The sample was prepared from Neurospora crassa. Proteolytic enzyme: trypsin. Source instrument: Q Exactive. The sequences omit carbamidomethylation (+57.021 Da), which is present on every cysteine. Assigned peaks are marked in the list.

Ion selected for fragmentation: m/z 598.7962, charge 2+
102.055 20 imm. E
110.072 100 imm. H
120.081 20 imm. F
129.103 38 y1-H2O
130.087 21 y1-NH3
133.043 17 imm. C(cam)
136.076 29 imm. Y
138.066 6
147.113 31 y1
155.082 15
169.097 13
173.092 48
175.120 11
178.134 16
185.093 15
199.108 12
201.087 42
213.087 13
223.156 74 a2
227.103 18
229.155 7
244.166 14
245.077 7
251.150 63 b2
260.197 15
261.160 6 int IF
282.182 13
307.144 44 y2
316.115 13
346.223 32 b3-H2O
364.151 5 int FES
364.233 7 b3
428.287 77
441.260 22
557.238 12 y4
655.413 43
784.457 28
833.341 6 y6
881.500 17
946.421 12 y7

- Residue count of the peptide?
  The peptide has 9 residues.

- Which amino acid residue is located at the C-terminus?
  Lysine [K].

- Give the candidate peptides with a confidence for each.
  HLIFESYCK
Certainty: highly likely
Alternatives: nothing close

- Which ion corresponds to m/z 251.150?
  m/z 251.150 is labelled b2, which refers to the first 2 residues (HL), charge 1+.

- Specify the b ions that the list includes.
  b2 and b3.

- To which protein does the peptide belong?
  Eukaryotic translation initiation factor 3 subunit E (int-6, Q7S519), residues 357 to 365.

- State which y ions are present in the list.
  y1, y2, y4, y6 and y7.